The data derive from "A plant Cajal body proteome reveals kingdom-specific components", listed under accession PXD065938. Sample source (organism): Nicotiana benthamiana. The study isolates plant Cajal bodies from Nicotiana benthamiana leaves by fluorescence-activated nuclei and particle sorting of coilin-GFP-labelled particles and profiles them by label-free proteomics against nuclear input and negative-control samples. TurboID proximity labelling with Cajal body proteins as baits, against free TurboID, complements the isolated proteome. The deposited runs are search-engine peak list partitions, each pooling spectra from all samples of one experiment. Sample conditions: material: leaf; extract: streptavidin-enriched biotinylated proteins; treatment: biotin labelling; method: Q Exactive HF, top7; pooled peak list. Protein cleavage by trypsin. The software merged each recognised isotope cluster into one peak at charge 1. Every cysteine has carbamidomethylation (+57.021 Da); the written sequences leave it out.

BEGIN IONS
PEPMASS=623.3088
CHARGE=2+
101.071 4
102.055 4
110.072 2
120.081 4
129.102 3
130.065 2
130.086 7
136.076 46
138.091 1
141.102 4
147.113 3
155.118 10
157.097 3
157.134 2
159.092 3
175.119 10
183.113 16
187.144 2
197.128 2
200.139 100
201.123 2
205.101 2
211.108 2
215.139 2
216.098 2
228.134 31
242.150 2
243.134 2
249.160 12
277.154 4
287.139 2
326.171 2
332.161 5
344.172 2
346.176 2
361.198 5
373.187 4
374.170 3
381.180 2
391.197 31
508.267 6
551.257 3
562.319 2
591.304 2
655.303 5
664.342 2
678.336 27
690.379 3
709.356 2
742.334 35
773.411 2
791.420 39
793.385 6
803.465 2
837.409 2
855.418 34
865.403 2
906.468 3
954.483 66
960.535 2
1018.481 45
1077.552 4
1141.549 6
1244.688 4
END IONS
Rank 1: NLYLSM[+15.9949]FWR (near certain)
Chemical formula: C59H84N14O14S; Calculated monoisotopic mass: 1244.6012 Da; Error: +1.5 ppm; Matched intensity: 82%; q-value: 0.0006; Protein match: Bifunctional ligase/repressor BirA (birA, P06709); Residues: 130-138; Measured neutral mass: 1244.603 Da; Termini: one end was not made by the enzyme; Stretches of unproven order: N1-L2
Labelled peaks: 175.119 (y1), 361.198 (y2), 508.267 (y3), 655.303 (y4), 742.334 (y5), 855.418 (y6), 1018.481 (y7), 228.134 (b2), 391.197 (b3), 344.172 (y2-NH3), 591.304 (y4-CH4SO), 678.336 (y5-CH4SO), 791.420 (y6-CH4SO), 837.409 (y6-H2O), 954.483 (y7-CH4SO), 211.108 (b2-NH3), 373.187 (b3-H2O), 374.170 (b3-NH3), 200.139 (a2), 183.113 (int. LS-H2O), 201.123 (int. LS), 249.160 (int. LY-CO), 277.154 (int. LY), 120.081 (imm. F), 136.076 (imm. Y), 159.092 (imm. W)